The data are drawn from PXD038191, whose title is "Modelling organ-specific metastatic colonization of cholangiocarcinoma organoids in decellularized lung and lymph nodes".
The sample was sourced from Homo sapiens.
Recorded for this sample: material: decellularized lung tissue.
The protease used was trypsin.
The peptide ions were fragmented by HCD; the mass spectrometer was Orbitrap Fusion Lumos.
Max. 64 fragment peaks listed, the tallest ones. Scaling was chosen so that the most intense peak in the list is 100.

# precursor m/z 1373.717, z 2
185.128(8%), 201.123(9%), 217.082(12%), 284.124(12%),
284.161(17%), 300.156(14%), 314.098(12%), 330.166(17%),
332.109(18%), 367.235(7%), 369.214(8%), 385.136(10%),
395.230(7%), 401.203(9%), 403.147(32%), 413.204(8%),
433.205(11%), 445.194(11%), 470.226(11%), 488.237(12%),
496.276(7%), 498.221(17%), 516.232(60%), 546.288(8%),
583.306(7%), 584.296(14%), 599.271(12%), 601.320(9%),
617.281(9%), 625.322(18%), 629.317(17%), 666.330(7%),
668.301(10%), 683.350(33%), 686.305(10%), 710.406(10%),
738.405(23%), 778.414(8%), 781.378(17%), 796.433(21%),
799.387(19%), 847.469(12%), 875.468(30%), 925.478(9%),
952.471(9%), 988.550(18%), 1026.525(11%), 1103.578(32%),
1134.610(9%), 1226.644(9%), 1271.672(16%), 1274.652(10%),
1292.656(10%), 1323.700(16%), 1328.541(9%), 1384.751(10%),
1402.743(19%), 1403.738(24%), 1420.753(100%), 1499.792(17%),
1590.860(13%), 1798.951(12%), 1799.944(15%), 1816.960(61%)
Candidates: {"IADTN[+0.9840]ITSIPQ[+0.9840]GLPPSLTELHLDGNK": "very high"}
Molecular formula: C120H196N30O43
Calculated monoisotopic mass: 2745.4073 Da
Explained intensity: 66%
Cleavages seen: 16 of 25
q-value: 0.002
From protein: Decorin (DCN, P07585)
Species: Homo sapiens
Neutral mass: 2745.419 Da
Annotated peaks: 1420.753: y13, 1816.960: y17, 516.232: b5, 683.350: y6, 403.147: int(ADTN[+0.9840]), 1403.738: y13-NH3, 796.433: y7, 1402.743: y13-H2O, 799.387: b8-H2O, 625.322: int(PPSLTE), 332.109: int(DTN[+0.9840]), 629.317: b6, 498.221: b5-H2O, 330.166: int(TN[+0.9840]I), 1323.700: y12, 1799.944: y17-NH3, 300.156: b3, 1590.860: y15, 217.082: int(DT), 1798.951: y17-H2O, 488.237: a5, 284.124: int(PQ[+0.9840]G), 314.098: int(DTN[+0.9840]-H2O), 1026.525: y9, 433.205: y4, 445.194: int(DTN[+0.9840]I), 1226.644: y11, 601.320: a6, 925.478: y8, 401.203: b4, 201.123: int(SI), 185.128: b2, 546.288: y5, 778.414: y7-H2O, 496.276: int(PPSLT), 666.330: y6-NH3, 395.230: int(LPPS)